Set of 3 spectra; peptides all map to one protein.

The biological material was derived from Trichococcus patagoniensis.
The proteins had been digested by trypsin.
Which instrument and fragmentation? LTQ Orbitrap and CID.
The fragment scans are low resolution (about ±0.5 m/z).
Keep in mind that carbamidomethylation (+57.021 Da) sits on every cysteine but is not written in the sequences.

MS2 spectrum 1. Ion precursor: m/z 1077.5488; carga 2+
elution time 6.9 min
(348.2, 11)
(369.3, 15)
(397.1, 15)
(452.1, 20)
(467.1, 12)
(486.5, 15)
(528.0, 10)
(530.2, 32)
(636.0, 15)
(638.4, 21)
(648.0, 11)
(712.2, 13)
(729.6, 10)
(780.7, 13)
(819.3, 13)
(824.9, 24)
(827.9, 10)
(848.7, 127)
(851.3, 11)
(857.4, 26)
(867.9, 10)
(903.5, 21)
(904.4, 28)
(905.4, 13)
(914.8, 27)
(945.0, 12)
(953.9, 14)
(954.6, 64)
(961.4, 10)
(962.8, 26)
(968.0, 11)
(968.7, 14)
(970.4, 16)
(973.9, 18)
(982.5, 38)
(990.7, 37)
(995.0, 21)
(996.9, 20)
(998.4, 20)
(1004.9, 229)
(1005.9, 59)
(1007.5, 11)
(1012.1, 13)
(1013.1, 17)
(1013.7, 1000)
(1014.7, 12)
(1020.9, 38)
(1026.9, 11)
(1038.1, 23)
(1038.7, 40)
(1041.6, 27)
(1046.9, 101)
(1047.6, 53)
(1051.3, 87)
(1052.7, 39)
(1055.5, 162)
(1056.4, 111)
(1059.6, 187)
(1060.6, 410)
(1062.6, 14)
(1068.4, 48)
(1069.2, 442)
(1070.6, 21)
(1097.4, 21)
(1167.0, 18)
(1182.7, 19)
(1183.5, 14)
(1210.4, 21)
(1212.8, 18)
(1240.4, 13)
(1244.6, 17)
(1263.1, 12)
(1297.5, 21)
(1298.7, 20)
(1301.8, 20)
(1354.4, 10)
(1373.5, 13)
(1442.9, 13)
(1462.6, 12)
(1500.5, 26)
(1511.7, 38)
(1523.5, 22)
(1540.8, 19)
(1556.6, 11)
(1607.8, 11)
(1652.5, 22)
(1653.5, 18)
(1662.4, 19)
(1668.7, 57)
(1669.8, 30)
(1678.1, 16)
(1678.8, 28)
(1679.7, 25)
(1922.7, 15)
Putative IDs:
1. NTNRPAQATSQAGQNRPNTK 99%
Annotated peaks: 848.7: b(16)²⁺; 857.4: y(7); 954.6: b(9); 1004.9: b(19)²⁺; 1041.6: b(10); 1297.5: b(13); 1298.7: b(13) iso1; 1511.7: a(15); 1668.7: y(16); 1669.8: y(16) iso1; 1678.8: b(16)-NH3; 1679.7: b(16)-NH3 iso1

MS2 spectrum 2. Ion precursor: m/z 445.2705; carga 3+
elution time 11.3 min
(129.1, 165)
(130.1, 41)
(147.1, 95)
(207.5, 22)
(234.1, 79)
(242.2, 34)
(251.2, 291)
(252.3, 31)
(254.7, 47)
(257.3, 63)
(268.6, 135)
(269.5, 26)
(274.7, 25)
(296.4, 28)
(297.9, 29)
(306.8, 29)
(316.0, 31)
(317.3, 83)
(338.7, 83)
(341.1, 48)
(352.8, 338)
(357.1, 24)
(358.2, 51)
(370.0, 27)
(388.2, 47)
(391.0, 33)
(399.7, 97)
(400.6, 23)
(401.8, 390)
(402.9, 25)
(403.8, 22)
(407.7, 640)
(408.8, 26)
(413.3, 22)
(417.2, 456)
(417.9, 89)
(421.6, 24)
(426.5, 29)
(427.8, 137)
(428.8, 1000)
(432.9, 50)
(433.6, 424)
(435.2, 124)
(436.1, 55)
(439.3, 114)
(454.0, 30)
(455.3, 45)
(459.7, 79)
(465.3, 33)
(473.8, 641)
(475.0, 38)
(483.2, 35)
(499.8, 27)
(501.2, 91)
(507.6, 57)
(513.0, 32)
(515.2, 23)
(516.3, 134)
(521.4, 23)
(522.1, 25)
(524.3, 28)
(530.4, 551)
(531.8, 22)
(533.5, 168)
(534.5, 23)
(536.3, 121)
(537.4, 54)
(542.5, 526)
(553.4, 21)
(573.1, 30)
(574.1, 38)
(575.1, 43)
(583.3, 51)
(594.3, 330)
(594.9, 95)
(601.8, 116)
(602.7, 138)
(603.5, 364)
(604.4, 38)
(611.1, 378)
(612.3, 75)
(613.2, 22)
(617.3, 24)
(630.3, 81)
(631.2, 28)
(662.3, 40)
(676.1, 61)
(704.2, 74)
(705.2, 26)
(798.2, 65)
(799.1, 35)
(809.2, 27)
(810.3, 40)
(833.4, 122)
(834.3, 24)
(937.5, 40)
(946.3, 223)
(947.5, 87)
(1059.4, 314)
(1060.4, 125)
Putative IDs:
1. LHREPAEIIKK 99%
Annotated peaks: 129.1: y(1)-H2O; 147.1: y(1); 251.2: b(2); 268.6: b(4)²⁺; 317.3: b(5)²⁺; 352.8: b(6)²⁺; 388.2: y(3); 399.7: y(7)²⁺; 407.7: y(10)³⁺; 417.2: b(7)²⁺; 439.3: prec-H2O³⁺; 473.8: b(8)²⁺; 501.2: y(4); 530.4: b(9)²⁺; 533.5: y(9)-H2O²⁺; 536.3: b(4); 537.4: b(4) iso1; 542.5: y(9)²⁺; 594.3: b(10)²⁺; 601.8: y(10)-H2O²⁺; 611.1: y(10)²⁺; 630.3: y(5); 631.2: y(5) iso1; 704.2: b(6); 705.2: b(6) iso1; 833.4: b(7); 834.3: b(7) iso1; 946.3: b(8); 1059.4: b(9); 1060.4: b(9) iso1

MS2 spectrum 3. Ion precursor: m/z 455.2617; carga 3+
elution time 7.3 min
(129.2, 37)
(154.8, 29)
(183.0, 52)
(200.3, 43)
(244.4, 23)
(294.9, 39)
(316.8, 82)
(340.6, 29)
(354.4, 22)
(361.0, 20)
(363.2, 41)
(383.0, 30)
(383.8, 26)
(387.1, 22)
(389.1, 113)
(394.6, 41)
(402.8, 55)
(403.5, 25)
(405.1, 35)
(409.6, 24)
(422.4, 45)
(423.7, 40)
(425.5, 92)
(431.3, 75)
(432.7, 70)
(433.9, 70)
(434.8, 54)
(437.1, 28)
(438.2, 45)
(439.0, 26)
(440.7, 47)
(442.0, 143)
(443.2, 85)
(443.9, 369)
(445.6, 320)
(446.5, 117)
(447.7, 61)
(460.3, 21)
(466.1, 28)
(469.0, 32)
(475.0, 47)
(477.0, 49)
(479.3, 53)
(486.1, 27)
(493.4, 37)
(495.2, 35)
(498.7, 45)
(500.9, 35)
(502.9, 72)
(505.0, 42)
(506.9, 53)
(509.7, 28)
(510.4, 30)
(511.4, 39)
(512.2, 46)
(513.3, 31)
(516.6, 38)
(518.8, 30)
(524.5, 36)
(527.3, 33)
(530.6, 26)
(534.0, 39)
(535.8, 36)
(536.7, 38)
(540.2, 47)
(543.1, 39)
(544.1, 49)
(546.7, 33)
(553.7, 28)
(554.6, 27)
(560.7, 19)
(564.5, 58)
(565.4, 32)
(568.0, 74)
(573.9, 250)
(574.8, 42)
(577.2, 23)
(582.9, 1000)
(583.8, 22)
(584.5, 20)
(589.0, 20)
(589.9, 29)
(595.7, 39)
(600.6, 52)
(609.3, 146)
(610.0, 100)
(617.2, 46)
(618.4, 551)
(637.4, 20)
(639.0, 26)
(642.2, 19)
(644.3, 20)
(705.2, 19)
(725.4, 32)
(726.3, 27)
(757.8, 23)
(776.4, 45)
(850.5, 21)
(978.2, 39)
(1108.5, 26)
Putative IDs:
1. KAPATGIHKPTDK 99%
Annotated peaks: 200.3: b(2); 389.1: b(8)²⁺ or y(11)³⁺; 443.9: b(9)-H2O²⁺; 460.3: y(4); 573.9: y(11)-H2O²⁺; 582.9: y(11)²⁺; 609.3: b(12)²⁺ or y(12)-H2O²⁺; 618.4: y(12)²⁺; 725.4: y(6); 776.4: b(8)

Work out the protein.
Translation initiation factor IF-2 (infB, A0A2T5IKA0).

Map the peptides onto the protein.
KAPATGIHKPTDK (79-91), NTNRPAQATSQAGQNRPNTK (128-147), LHREPAEIIKK (253-263).

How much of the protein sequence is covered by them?
5% of the sequence (44 out of 817 residues).